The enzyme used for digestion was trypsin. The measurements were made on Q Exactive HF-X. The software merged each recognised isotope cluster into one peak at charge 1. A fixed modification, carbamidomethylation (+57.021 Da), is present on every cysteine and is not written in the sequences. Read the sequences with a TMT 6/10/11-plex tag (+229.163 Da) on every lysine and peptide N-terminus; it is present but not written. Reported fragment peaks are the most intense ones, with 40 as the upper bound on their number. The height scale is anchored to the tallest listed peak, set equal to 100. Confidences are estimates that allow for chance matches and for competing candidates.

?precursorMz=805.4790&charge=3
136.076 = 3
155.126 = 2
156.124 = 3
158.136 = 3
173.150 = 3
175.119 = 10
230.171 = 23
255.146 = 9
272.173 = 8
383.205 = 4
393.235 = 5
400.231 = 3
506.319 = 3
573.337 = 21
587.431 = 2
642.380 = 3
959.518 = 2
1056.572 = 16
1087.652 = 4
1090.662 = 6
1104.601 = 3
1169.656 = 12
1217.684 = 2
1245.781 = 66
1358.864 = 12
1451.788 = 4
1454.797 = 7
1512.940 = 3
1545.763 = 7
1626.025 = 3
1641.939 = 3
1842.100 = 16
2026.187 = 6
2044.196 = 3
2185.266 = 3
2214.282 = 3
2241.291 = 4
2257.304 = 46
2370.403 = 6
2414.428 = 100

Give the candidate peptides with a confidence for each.
KGEKDIPGLTDTTVPR
Probability: 99%

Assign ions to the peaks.
175.119	y(1)
230.171	intact tag
255.146	y(2)-NH3
272.173	y(2)
573.337	y(5)
587.431	b(1)
959.518	y(9)
1056.572	y(10)
1169.656	y(11)
1245.781	b(5)
1358.864	b(6)
1512.940	b(8)
1626.025	b(9)
1641.939	y(13)
1842.100	b(11)
2026.187	b(13)-H2O
2044.196	b(13)
2414.428	parent

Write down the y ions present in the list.
y1, y2, y5, y9, y10, y11 and y13.

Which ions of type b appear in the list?
b1, b5, b6, b8, b9, b11 and b13.

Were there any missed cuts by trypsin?
Missed cleavage count: 2; located after K1 and K4.

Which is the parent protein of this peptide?
Small ribosomal subunit protein eS6 (RPS6, P62753), residues 116 to 131.